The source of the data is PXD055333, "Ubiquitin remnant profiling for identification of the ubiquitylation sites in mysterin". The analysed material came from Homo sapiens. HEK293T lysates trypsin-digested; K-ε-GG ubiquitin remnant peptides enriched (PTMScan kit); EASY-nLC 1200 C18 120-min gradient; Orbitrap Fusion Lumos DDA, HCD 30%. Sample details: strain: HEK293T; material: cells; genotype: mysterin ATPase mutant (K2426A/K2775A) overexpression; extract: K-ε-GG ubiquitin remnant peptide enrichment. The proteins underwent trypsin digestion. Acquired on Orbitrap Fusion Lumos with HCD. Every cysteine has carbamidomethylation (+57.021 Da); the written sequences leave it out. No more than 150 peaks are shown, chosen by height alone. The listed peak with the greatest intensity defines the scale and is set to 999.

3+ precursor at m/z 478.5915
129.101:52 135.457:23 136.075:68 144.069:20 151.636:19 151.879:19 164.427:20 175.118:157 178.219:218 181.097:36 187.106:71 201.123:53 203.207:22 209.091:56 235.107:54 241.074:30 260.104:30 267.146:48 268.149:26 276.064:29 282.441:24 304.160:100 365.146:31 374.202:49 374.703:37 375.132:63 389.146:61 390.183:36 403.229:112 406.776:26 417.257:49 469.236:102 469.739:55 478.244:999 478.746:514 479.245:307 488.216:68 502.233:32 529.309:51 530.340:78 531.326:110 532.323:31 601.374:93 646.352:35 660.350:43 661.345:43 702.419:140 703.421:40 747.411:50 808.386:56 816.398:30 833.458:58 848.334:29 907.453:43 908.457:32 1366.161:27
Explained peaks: y1 (175.12) | y2 (417.26) | y3 (530.34) | y4 (601.37) | y5 (702.42) | y6 (833.46) | b2 (260.10) | b3 (375.13) | b4 (488.22) | CDL internal (389.15) | CDLI internal (502.23) | y5+i (703.42)
Peptide: VCDLIMTAIK[+114.0429]R 99%
Modified residues: a diglycine remnant of ubiquitin on K10; Molecular formula: C60H108N18O18S2; Calculated mass: 1432.7530 Da; Precursor mass error: -0.3 ppm; Intensity explained: 18%; Cleavages seen: 9 of 10; Precursor neutral mass: 1432.753 Da; Order not fixed by the main ion series: V1-C2